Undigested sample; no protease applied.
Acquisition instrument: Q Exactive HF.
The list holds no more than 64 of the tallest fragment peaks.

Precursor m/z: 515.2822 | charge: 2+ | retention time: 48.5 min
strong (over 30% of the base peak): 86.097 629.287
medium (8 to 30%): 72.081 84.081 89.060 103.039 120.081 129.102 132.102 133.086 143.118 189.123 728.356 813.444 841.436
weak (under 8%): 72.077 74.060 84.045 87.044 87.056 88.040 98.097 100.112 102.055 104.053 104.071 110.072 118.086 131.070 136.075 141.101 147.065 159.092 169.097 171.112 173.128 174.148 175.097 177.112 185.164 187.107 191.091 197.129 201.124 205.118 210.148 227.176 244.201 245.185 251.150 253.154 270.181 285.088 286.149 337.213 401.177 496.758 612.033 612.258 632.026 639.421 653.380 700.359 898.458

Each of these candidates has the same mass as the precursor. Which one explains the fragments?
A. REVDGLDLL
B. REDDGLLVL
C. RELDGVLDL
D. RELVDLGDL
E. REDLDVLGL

E: REDLDVLGL.

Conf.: confident
Peak assignments:
72.081 → immonium V
84.045 → immonium E-18
86.097 → immonium L/I
88.040 → immonium D
102.055 → immonium E
132.102 → y1
171.112 → y2-18
189.123 → y2
270.181 → int(VLG)
286.149 → b2
401.177 → b3
612.258 → b5-17
629.287 → b5
700.359 → a6
728.356 → b6
813.444 → a7
841.436 → b7
898.458 → b8